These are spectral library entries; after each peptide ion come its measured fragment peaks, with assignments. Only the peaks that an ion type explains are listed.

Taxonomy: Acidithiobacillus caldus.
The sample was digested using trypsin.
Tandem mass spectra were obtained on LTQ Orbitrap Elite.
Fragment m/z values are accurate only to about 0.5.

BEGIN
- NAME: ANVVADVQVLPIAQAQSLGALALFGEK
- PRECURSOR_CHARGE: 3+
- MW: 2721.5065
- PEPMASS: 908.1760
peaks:
480.2	24 y4
593.4	40 y5
652.4	18 b7-NH3
664.4	55 y6
665.4	14 y6 isotope
669.4	15 b7
777.5	31 y7
797.5	15 b8
848.5	22 y8
857.5	44 y17^2+
879.5	26 b9-NH3
896.5	100 b9
897.5	35 b9 isotope
914.1	18 y18^2+
973.6	17 b20^2+
992.6	21 b10-NH3
1009.6	93 b10
1010.6	48 b10 isotope
1018.7	28 y10
1027.6	40 y20^2+
1065.7	25 b22^2+
1105.7	29 y11
1122.2	16 b23^2+
1219.8	24 b12 or y24^2+
1233.7	18 y12
1234.8	16 y12 isotope
END
Reliability: high

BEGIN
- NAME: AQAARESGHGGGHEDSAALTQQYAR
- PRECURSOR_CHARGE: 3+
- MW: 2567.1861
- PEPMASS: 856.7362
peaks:
608.8	33 b13^2+
665.4	29 y5
673.3	48 b14^2+
722.3	23 b15-NH3^2+ or b15-H2O^2+
730.8	88 b15^2+
766.4	59 y6
767.4	34 y6 isotope
809.9	34 b17^2+
845.4	85 b18^2+
879.5	78 y7
880.5	36 y7 isotope
901.9	39 b19^2+
908.5	44 b9
909.5	29 b9 isotope
950.5	72 y8
951.6	25 y8 isotope
965.5	18 b10
1021.6	28 y9
1079.6	23 b12
1080.5	31 b22^2+
1108.6	100 y10
1109.6	47 y10 isotope
1223.6	58 y11
1224.6	28 y11 isotope
1352.6	32 y12
1353.6	21 y12 isotope
END
Reliability: high

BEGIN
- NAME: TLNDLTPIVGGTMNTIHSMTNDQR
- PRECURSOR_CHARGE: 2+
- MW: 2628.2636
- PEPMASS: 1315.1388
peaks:
532.2	9 y4
633.3	9 y5
764.3	8 y6
851.3	38 y7
986.4	67 y18^2+
988.4	100 y8
989.6	11 y8 isotope
1093.5	19 y20^2+
1151.5	13 y21^2+
1202.5	14 y10
1447.6	11 y12
1588.7	8 y14-NH3
1644.7	9 y15-H2O
1662.7	71 y15
1663.6	23 y15 isotope
1761.8	12 y16
1762.7	16 y16 isotope
1778.8	25 b17
1779.9	11 b17 isotope
1971.8	41 y18
1972.7	54 y18 isotope
END
Reliability: high